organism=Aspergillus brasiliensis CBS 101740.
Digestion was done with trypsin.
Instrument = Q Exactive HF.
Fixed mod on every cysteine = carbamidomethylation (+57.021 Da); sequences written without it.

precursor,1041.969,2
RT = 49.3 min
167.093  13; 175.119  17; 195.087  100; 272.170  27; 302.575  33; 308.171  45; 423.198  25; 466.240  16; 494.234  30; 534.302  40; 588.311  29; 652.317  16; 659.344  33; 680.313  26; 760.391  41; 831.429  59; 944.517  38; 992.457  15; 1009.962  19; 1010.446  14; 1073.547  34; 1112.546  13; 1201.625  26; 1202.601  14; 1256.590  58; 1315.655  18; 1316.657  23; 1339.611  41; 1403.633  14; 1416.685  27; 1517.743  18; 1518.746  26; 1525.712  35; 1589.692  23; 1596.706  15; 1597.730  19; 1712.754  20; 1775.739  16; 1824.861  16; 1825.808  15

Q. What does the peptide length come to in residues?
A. Its length is 18 residues.

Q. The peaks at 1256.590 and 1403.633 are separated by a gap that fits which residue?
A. Observed difference: 147.043. Matching residue: methionine (M) with oxidation. Residue mass: 147.035.

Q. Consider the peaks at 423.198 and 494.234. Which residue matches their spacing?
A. The gap equals 71.036 and corresponds to alanine (A), which has a residue mass of 71.037.

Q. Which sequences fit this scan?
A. GHLDAWM[Oxidation]GSTAYQDVYPR 99%

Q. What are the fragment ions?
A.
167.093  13 [a2]; 175.119  17 [y1]; 195.087  100 [b2]; 272.170  27 [y2]; 302.575  33 [n/a]; 308.171  45 [b3]; 423.198  25 [b4]; 466.240  16 [a5]; 494.234  30 [b5]; 534.302  40 [y4]; 588.311  29 [n/a]; 652.317  16 [a6]; 659.344  33 [n/a]; 680.313  26 [b6]; 760.391  41 [n/a]; 831.429  59 [n/a]; 944.517  38 [n/a]; 992.457  15 [n/a]; 1009.962  19 [precursor-CH4SO^2]; 1010.446  14 [n/a]; 1073.547  34 [n/a]; 1112.546  13 [y9]; 1201.625  26 [n/a]; 1202.601  14 [n/a]; 1256.590  58 [y11]; 1315.655  18 [n/a]; 1316.657  23 [n/a]; 1339.611  41 [n/a]; 1403.633  14 [y12]; 1416.685  27 [n/a]; 1517.743  18 [n/a]; 1518.746  26 [n/a]; 1525.712  35 [y13-CH4SO]; 1589.692  23 [y13]; 1596.706  15 [n/a]; 1597.730  19 [n/a]; 1712.754  20 [n/a]; 1775.739  16 [n/a]; 1824.861  16 [y16-CH4SO]; 1825.808  15 [n/a]
Apparently also in the isolation window: LAYGCTTNQEIATAGNELR, charge 2, m/z 1041.50; its peaks: 588.31 -> y5, 659.34 -> y6, 760.39 -> y7, 831.43 -> y8, 944.52 -> y9, 1315.66 -> y12, 1517.74 -> y14